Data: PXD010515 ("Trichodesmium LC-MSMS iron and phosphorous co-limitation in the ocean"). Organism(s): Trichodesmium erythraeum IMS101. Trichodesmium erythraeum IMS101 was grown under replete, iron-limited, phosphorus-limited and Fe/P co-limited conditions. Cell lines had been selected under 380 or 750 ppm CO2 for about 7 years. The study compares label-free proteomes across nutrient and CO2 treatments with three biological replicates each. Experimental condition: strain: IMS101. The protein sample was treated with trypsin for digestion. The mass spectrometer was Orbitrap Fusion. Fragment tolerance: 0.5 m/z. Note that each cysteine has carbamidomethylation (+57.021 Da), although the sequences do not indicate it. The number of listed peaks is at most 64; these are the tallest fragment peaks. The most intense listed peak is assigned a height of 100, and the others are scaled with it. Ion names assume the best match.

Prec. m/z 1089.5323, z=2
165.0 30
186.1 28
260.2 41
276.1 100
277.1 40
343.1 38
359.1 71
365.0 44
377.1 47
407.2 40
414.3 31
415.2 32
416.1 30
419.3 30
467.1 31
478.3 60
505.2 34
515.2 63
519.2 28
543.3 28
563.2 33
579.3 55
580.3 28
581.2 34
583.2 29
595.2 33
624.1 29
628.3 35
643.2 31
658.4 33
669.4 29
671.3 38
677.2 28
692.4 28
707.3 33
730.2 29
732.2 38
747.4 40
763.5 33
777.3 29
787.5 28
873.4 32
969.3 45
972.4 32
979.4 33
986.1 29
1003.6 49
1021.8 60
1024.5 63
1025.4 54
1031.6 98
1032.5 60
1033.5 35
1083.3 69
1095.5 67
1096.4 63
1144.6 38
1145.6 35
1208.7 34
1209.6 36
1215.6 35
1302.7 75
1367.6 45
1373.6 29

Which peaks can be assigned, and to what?
260.2 [y2+], 407.2 [y3+], 478.3 [y4+], 579.3 [y5+], 692.4 [y6+], 763.5 [y7+], 1024.5 [y10+], 1095.5 [y11+], 1208.7 [y12+], 276.1 [b2+], 377.1 [b3+], 581.2 [b5+], 359.1 [b3-H2O+], 563.2 [b5-H2O+], 580.3 [y5+ iso1]

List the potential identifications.
FQTFGCASAIASSSALTAM(ox)LK (99%)

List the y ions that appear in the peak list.
y2, y3, y4, y5, y6, y7, y10, y11 and y12.

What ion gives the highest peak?
mz=276.1; ion=b2+; description=the first 2 residues (FQ), charge 1+

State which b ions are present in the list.
b2, b3 and b5.